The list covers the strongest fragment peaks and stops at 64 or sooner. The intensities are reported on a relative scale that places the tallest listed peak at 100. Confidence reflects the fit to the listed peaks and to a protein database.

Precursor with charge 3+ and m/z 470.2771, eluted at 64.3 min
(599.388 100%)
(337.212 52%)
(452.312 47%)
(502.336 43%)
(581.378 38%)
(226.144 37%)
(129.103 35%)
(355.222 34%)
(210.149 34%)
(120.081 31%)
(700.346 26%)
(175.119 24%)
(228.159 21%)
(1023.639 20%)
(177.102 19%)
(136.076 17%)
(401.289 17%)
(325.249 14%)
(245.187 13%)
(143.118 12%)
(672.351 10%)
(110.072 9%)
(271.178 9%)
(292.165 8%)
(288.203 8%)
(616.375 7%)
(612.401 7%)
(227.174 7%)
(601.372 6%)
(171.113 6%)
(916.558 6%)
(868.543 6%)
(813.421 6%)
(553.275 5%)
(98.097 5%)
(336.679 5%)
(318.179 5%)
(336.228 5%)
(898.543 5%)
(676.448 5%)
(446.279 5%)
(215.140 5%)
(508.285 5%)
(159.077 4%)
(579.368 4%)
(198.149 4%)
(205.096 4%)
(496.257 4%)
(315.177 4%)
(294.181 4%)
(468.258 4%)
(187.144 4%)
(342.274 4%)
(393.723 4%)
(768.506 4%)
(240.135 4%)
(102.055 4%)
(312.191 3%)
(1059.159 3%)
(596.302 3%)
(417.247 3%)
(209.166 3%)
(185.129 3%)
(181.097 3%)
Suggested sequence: QAPEGIVIALVGNK, probable, 90%
Elemental formula: C63H109N17O19; Calculated mass: 1407.8086 Da; Precursor error: +0.6 ppm; Intensity explained: 7%; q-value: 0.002; Organism: Candida albicans
Marked peaks: 102.055 immonium E | 129.103 y1-H2O | 318.179 y3 | 417.247 y4 | 596.302 b6 | 601.372 y6
Further peaks fit a co-eluting peptide: GFYKGFLPTILR/3 at m/z 471.28, with 175.119 y1 | 205.096 b2 | 288.203 y2 | 401.289 y3 | 496.257 b4 | 502.336 y4 | 553.275 b5 | 599.388 y5 | 700.346 b6 | 916.558 y8

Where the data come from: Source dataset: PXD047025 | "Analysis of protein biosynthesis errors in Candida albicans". The material is from Candida albicans. Recorded for this sample: strain: T0; genotype: wild type; material: cells; medium: YPD; time: exponential phase (OD 1.0-1.5). Protease: trypsin. Mass spectrometer used: Q Exactive.